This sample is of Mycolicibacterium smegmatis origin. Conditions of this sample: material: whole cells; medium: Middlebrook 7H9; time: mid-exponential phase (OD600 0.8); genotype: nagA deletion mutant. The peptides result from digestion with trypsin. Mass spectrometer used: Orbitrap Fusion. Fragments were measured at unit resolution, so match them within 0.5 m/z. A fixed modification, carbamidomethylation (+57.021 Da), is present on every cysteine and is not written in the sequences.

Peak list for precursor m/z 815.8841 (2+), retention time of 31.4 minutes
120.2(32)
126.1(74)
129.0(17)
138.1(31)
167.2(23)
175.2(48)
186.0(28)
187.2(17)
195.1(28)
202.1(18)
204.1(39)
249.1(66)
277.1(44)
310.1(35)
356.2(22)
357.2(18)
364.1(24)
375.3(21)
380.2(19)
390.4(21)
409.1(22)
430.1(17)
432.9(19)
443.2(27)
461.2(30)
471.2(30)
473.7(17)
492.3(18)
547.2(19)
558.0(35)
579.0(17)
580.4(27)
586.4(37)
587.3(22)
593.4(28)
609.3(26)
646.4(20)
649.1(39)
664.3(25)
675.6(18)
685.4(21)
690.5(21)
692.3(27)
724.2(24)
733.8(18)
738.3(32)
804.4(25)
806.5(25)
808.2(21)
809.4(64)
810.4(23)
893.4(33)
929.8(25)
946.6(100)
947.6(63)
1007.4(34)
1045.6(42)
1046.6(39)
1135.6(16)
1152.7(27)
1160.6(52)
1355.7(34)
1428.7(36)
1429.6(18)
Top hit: FEGHDVHAEYASLR
Certainty: 99%
PTMs: none; Chemical formula: C72H103N21O23; Precursor error: +0.0 ppm; Backbone bonds with an ion: 10 of 13; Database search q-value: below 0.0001; Neutral mass: 1629.754 Da
Labelled peaks: y8 at 946.6 | a2 at 249.1 | y7 at 809.4 | y8 iso1 at 947.6 | y10 at 1160.6 | y1 at 175.2 | b2 at 277.1 | y9 at 1045.6 | b5 at 586.4 | b8 at 893.4 | y6 at 738.3 | b4 at 471.2 | b10^2+ at 593.4 | a4 at 443.2 | y5 at 609.3 | b7-H2O at 804.4 | y7 iso1 at 810.4 | b6 at 685.4 | y3 at 375.3 | y8^2+ at 473.7